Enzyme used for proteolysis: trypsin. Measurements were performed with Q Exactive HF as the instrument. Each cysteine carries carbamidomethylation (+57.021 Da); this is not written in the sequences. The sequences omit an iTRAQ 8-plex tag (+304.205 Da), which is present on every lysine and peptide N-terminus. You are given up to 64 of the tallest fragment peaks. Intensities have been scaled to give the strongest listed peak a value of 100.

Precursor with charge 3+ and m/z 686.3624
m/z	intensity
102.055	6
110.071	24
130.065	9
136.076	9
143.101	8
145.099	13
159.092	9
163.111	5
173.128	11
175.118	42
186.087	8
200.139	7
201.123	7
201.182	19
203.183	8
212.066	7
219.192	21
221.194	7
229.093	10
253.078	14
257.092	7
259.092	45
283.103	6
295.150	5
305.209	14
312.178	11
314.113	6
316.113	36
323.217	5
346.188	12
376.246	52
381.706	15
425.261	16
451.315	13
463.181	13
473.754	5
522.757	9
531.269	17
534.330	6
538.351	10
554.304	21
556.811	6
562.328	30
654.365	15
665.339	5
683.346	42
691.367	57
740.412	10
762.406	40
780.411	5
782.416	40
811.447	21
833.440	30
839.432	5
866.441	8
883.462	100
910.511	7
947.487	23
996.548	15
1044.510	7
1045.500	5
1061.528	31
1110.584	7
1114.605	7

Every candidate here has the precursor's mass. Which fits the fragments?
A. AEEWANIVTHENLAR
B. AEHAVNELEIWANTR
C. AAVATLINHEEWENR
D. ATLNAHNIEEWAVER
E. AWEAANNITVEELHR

AWEAANNITVEELHR, choice E. Matched b and y ions: 2 for A, 2 for B, 2 for C, 2 for D and 16 for E.

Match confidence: almost certain, 99%
Fragment annotation: {"imm(E)": 102.06, "imm(H)": 110.07, "imm(W)": 159.09, "TV-CO internal": 173.13, "y_1": 175.12, "AN internal": 186.09, "TV internal": 201.12, "NN internal": 229.09, "EE internal": 259.09, "y_2-NH3": 295.15, "y_2": 312.18, "b_1": 376.25, "y_3": 425.26, "a_2": 534.33, "y_4": 554.30, "b_2": 562.33, "y_5-H2O": 665.34, "y_5": 683.35, "b_3": 691.37, "b_4": 762.41, "y_6": 782.42, "b_5": 833.44, "y_7-NH3": 866.44, "y_7": 883.46, "b_6": 947.49, "y_8": 996.55, "b_7-NH3": 1044.51, "b_7": 1061.53, "y_9": 1110.58}